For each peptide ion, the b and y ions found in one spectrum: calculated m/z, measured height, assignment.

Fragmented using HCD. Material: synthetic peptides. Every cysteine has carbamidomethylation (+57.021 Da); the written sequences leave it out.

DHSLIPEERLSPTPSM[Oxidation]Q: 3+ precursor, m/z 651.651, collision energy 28
(147.08 100) y1
(253.09 13) b2
(294.11 14) y2
(340.13 6) b3
(453.21 13) b4
(478.20 21) y4
(539.27 3) b9²⁺
(566.29 25) b5
(639.33 15) b11²⁺
(738.38 23) b13²⁺
(830.42 7) b15²⁺
(876.41 7) y8
(903.94 5) b16²⁺
(919.46 6) y16²⁺

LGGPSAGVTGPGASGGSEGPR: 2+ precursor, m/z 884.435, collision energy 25
(175.12 1) y1
(228.13 1) b3
(272.17 3) y2
(325.19 1) b4
(329.19 12) y3
(412.22 9) b5
(458.24 2) y4
(483.26 31) b6
(486.23 1) y11²⁺
(540.28 10) b7
(545.27 2) y5
(565.27 1) y13²⁺
(602.29 3) y6
(639.35 35) b8
(643.31 1) y15²⁺
(659.31 11) y7
(678.83 2) y16²⁺
(740.39 20) b9
(746.34 21) y8
(770.87 37) y18²⁺
(797.42 16) b10
(799.38 52) y19²⁺
(817.38 6) y9
(827.89 13) y20²⁺
(874.40 4) y10
(894.47 1) b11
(951.49 2) b12
(971.45 52) y11
(1022.53 6) b13
(1028.48 72) y12
(1109.56 3) b14
(1129.52 100) y13
(1223.60 1) b16
(1228.59 15) y14
(1285.61 64) y15
(1356.65 13) y16
(1439.68 2) b18
(1443.68 3) y17
(1496.70 1) b19
(1540.73 1) y18

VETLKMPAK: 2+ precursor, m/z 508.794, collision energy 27
(147.11 100) y1
(218.15 4) y2
(229.12 46) b2
(315.20 18) y3
(330.17 13) b3
(394.74 45) y7²⁺
(443.25 3) b4
(446.24 15) y4
(459.26 34) y8²⁺
(571.34 3) b5
(574.34 17) y5
(687.42 17) y6
(702.39 9) b6
(788.47 67) y7
(870.48 9) b8
(917.51 11) y8